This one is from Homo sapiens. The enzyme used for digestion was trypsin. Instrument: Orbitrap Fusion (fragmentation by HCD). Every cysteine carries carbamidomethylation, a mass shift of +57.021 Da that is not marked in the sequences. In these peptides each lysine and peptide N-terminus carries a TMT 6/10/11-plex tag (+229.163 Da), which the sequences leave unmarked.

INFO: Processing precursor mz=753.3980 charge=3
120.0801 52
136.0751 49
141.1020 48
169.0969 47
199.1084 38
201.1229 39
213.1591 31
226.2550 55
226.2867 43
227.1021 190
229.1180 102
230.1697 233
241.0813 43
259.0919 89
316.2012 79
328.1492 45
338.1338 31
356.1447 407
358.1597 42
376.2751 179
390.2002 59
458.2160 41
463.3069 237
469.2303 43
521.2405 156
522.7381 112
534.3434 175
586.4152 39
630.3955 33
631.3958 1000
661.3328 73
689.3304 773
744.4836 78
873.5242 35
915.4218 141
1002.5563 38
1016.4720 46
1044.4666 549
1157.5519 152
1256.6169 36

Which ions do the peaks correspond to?
y1 +K at 376.28, y2 +S at 463.31, y3 +A at 534.34, y4 +P at 631.40, y4^2+ at 316.20, y5 +L at 744.48, y6 +E at 873.52, y7 +E at 1002.56, b1 +C at 390.20, b2 +M at 521.24, b4 +PA at 689.33, b6 +PE at 915.42, b7 +E at 1044.47, b8 +I at 1157.55, b9 +V at 1256.62, a4 at 661.33, a7 at 1016.47, int PA-CO at 141.10, int PA at 169.10, int PE-CO at 199.11, int VE-CO at 201.12, int IV at 213.16, int PE at 227.10, int VE at 229.12, int EE-H2O at 241.08, int EE at 259.09, int PEE-H2O at 338.13, int PEE at 356.14, int VEE at 358.16, int PEEI at 469.23, tag ion at 230.17

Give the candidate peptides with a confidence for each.
  CMPAPEEIVEELPASK (high, 99%)